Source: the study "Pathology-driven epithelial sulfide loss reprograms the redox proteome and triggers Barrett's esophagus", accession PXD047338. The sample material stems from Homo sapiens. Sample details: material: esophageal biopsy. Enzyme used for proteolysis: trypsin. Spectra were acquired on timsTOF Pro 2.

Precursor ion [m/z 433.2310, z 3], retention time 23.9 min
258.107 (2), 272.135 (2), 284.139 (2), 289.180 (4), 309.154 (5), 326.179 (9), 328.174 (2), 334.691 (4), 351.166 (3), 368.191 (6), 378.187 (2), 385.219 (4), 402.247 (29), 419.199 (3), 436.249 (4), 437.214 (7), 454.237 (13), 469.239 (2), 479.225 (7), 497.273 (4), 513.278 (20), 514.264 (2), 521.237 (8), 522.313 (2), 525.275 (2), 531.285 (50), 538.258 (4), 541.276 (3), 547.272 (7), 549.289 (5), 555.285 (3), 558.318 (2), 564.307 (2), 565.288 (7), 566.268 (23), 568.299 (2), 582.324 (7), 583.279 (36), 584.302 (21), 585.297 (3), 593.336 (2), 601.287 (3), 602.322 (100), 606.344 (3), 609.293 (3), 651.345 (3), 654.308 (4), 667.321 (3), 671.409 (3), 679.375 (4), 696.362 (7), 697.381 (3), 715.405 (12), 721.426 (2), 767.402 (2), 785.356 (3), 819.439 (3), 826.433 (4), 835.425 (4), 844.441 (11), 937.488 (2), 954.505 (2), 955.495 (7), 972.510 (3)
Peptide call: NT(-h2o)KQEIAEINR (85%); else something else (15%)
Molecular formula: C54H92N18O19
Precursor mass error: -5.7 ppm
Backbone bonds with an ion: 6 of 10
Precursor neutral mass: 1296.671 Da
Order not fixed by the main ion series: N1-K3, I9-R11
Peak annotations:
258.107 2 internal QE
272.135 2 y2-NH3
284.139 2 unassigned
289.180 4 unassigned
309.154 5 b3-NH3
326.179 9 b3
328.174 2 unassigned
334.691 4 unassigned
351.166 3 unassigned
368.191 6 unassigned
378.187 2 unassigned
385.219 4 y3-NH3
402.247 29 y3
419.199 3 unassigned
436.249 4 unassigned
437.214 7 b4-NH3
454.237 13 b4
469.239 2 internal T(-h2o)KQE
479.225 7 unassigned
497.273 4 unassigned
513.278 20 y4-H2O
514.264 2 y4-NH3
521.237 8 unassigned
522.313 2 unassigned
525.275 2 unassigned
531.285 50 y4
538.258 4 unassigned
541.276 3 unassigned
547.272 7 unassigned
549.289 5 unassigned
555.285 3 a5
558.318 2 unassigned
564.307 2 unassigned
565.288 7 unassigned
566.268 23 unassigned
568.299 2 unassigned
582.324 7 unassigned
583.279 36 b5
584.302 21 unassigned
585.297 3 y5-NH3
593.336 2 unassigned
601.287 3 unassigned
602.322 100 y5
606.344 3 unassigned
609.293 3 unassigned
651.345 3 unassigned
654.308 4 unassigned
667.321 3 unassigned
671.409 3 unassigned
679.375 4 unassigned
696.362 7 b6
697.381 3 unassigned
715.405 12 y6
721.426 2 unassigned
767.402 2 b7
785.356 3 unassigned
819.439 3 unassigned
826.433 4 y7-H2O
835.425 4 unassigned
844.441 11 y7
937.488 2 unassigned
954.505 2 y8-H2O
955.495 7 unassigned
972.510 3 y8